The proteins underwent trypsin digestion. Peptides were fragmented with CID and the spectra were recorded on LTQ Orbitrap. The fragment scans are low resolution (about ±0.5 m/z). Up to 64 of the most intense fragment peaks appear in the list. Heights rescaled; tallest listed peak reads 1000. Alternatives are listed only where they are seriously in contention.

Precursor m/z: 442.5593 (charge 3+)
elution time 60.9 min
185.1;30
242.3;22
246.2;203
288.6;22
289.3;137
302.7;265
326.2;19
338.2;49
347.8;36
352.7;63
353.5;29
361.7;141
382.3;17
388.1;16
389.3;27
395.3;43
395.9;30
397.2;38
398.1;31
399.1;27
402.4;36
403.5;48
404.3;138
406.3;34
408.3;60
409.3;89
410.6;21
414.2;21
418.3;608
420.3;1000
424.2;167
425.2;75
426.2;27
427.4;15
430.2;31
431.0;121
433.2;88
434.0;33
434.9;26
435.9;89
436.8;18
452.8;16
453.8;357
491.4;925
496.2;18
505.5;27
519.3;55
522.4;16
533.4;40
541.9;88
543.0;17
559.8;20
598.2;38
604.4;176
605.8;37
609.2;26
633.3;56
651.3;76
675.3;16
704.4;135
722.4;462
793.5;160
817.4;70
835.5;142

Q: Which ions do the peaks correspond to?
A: 246.2 (y4(2+)), 289.3 (y2), 302.7 (y5(2+)), 361.7 (b7(2+)), 409.3 (b8-18(2+)), 418.3 (b8(2+)), 420.3 (y3), 453.8 (b9(2+)), 491.4 (y4), 519.3 (b10(2+)), 604.4 (y5), 633.3 (b6-18), 651.3 (b6), 704.4 (b7-18), 722.4 (b7), 835.5 (b8)

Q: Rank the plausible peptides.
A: EAHEAIAIAMNR (99%)